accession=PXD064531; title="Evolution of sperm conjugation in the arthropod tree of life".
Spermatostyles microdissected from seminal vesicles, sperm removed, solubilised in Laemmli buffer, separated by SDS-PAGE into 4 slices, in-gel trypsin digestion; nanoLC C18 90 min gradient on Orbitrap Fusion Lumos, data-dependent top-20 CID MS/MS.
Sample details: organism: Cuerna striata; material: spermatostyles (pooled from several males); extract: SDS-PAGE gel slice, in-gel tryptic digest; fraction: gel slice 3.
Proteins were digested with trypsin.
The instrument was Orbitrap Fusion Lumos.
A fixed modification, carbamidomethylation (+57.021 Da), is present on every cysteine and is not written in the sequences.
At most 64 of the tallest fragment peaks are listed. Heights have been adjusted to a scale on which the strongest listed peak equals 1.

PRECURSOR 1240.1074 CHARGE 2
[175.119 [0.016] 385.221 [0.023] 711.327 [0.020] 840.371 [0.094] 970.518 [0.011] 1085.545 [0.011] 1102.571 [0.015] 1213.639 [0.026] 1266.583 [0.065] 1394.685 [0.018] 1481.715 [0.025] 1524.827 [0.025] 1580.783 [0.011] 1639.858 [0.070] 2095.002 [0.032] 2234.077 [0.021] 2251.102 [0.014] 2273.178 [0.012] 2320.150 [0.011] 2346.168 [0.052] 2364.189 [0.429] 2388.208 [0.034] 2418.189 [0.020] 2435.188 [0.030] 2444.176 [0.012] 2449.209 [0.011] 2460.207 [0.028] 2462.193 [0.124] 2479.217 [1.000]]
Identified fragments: 175.119 [y1 +R], 711.327 [y6], 840.371 [y7 +E], 1266.583 [y11], 1394.685 [y12 +K], 1481.715 [y13 +S], 1580.783 [y14 +V], 2095.002 [y19], 2251.102 [y20 +R], 2364.189 [y21 +I], 385.221 [b3 +DIR], 1085.545 [b10], 1213.639 [b11 +K], 1524.827 [b14 +PTL], 1639.858 [b15 +D], 2234.077 [b20], 2346.168 [y21-H2O], 2479.217 [parent]
Proposed peptide: DIRPGISCVSKPTLDECYAAAR (confidence 0.99)
Mods: only the fixed ones
Precursor mass error: +0.3 ppm
Matched intensity: 86%
Bond coverage: 12 of 21
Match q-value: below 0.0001
Residues the ladder does not order: P4-C8, P12-L14, C17-A20